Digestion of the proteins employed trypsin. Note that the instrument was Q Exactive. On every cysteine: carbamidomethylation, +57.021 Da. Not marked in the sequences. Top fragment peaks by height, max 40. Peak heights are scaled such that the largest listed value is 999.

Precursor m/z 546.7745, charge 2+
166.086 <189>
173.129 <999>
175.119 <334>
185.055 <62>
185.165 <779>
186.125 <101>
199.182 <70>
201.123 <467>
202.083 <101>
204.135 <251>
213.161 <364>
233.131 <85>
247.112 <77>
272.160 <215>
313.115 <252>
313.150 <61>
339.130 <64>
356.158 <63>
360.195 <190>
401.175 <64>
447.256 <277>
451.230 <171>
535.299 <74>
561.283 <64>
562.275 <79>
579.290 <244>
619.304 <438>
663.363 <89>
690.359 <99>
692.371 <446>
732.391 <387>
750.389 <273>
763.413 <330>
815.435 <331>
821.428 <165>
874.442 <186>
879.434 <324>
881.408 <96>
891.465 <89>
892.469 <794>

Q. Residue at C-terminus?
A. The residue is arginine (R).

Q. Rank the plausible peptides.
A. SNQALQFER - 0.99

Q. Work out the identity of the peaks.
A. 692.371 y5; 175.119 y1; 763.413 y6; 313.115 b3-NH3; 579.290 y4; 874.442 y7-NH3; 451.230 y3; 202.083 b2; 891.465 y7; 561.283 y4-H2O; 401.175 b4; 185.055 b2-NH3

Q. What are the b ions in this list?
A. b2 and b4.

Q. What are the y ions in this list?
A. y1, y3, y4, y5, y6 and y7.

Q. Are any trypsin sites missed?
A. There are none.